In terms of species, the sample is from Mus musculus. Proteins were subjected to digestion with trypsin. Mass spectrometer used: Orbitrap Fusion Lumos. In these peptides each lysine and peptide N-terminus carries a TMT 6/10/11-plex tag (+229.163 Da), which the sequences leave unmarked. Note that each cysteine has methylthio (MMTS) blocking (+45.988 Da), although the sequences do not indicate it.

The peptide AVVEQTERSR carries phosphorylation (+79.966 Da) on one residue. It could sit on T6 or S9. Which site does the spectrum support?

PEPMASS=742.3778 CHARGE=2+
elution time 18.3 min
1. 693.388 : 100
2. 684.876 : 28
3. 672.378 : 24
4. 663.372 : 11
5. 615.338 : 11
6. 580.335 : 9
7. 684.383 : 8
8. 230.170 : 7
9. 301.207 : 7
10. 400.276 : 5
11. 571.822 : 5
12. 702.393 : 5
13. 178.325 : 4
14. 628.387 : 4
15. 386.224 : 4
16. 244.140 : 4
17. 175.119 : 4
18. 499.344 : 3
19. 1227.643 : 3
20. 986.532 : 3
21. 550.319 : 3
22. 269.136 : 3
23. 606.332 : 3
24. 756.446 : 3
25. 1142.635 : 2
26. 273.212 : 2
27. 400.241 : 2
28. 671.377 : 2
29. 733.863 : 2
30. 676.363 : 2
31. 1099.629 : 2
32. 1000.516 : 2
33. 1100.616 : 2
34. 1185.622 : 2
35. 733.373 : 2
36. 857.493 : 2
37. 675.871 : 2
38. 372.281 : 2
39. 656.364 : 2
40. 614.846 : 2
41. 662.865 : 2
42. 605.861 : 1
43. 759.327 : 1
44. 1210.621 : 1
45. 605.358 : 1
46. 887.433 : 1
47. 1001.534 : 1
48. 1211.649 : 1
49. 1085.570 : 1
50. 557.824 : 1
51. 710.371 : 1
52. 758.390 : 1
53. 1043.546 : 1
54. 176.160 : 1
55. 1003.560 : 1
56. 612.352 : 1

The modification is placed on S9, which gives AVVEQTERS(ph)R. Putting the modification on S9 matches b8 2+ at 571.822, b7 at 986.532 and b8 at 1142.635; putting it on T6 does not.

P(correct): 99%
Ions assigned: 175.119 -> y1; 230.170 -> cleaved tag; 244.140 -> y2-H3PO4; 273.212 -> a1; 301.207 -> b1; 372.281 -> a2; 400.241 -> y3-H3PO4; 400.276 -> b2; 499.344 -> b3; 571.822 -> b8 2+; 606.332 -> b9-H3PO4 2+; 628.387 -> b4; 693.388 -> precursor-H3PO4 2+; 733.373 -> precursor-H2O 2+; 733.863 -> precursor-NH3 2+; 756.446 -> b5; 758.390 -> y6-H3PO4; 857.493 -> b6; 887.433 -> y7-H3PO4; 986.532 -> b7; 1085.570 -> y9-H3PO4; 1142.635 -> b8; 1211.649 -> b9-H3PO4